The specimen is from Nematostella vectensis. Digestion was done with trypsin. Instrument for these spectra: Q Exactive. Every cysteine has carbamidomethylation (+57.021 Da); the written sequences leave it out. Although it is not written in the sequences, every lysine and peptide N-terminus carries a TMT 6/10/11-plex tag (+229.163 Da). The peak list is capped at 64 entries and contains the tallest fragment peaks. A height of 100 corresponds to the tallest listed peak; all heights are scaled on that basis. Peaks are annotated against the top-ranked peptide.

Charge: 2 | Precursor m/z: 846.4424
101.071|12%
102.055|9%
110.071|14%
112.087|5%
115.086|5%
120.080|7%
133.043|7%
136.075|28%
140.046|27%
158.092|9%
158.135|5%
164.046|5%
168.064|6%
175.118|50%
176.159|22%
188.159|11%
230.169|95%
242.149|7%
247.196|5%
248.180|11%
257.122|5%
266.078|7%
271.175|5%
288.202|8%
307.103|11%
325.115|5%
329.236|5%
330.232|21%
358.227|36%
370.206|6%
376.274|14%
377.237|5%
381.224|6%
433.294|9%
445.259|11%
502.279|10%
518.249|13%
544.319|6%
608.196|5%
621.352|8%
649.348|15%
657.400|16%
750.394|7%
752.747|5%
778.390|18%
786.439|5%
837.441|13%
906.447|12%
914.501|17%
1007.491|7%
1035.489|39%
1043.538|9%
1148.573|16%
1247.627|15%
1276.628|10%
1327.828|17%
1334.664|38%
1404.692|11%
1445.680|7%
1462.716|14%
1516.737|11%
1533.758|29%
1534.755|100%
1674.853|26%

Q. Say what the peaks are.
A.
175.118: y1 +R
288.202: y2 +I
544.319: y4 +QQ
657.400: y5 +I
786.439: y6 +E
914.501: y7 +Q
1043.538: y8 +E
1247.627: y10 +GF
1334.664: y11 +S
358.227: b1 +Q
445.259: b2 +S
502.279: b3 +G
649.348: b4 +F
778.390: b5 +E
906.447: b6 +Q
1035.489: b7 +E
1148.573: b8 +I
1276.628: b9 +Q
1404.692: b10 +Q
158.092: y1-17
271.175: y2-17
330.232: a1
621.352: a4
750.394: a5
1007.491: a7
837.441: prec-18^2
242.149: int IQ
257.122: int QQ
370.206: int IQQ
101.071: Imm-Q
102.055: Imm-E
112.087: Imm-R-17
120.080: Imm-F
230.169: cleaved tag

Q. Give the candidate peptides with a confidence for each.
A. QSGFEQEIQQIR
Probability: 0.90
Lower-ranked matches: none

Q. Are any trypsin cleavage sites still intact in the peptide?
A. None present.

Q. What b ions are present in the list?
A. b1, b2, b3, b4, b5, b6, b7, b8, b9 and b10.

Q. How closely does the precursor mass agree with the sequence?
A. A theoretical m/z of 846.4493 puts the error at -8.2 ppm.